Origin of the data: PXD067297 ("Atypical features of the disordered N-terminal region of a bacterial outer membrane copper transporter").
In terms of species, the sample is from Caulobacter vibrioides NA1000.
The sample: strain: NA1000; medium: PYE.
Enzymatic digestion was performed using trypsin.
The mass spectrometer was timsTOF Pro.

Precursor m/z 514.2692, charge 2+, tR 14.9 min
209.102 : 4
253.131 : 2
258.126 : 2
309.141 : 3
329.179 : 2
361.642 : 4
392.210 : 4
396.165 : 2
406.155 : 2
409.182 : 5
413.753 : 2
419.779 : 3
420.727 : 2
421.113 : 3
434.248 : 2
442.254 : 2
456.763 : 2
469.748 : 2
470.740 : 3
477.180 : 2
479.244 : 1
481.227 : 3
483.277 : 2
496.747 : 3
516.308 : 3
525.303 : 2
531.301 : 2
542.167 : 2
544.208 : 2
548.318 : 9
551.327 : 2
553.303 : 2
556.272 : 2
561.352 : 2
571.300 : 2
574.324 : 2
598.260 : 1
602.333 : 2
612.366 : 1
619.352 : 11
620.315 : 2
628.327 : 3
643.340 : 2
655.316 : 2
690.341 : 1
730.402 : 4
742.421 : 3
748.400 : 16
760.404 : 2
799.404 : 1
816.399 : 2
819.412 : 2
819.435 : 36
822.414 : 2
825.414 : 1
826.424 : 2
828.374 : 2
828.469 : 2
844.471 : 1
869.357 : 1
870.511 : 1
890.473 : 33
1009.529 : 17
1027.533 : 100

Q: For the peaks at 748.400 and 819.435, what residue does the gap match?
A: The gap comes to 71.035. The residue that fits is alanine (A), residue mass 71.037.

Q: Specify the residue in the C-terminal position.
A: R = arginine.

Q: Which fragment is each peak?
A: 548.318 y(4) | 619.352 y(5) +A | 748.400 y(6) +E | 819.435 y(7) +A | 890.473 y(8) +A | 209.102 b(2) +HA | 409.182 b(4) +AE | 602.333 y(5)-NH3 | 1027.533 precursor

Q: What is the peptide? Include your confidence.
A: HAAEAPLYR - 99%

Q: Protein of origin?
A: DUF2794 domain-containing protein (CCNA_03779, A0A0H3CCI8), residues 56 to 64.

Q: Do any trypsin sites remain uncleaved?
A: No.

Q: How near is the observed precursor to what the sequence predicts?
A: Using the theoretical m/z of 514.2696, one obtains an error of -0.8 ppm.

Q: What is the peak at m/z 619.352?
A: The ion at m/z 619.352 is y(5), corresponding to the last 5 residues (APLYR), charge 1+.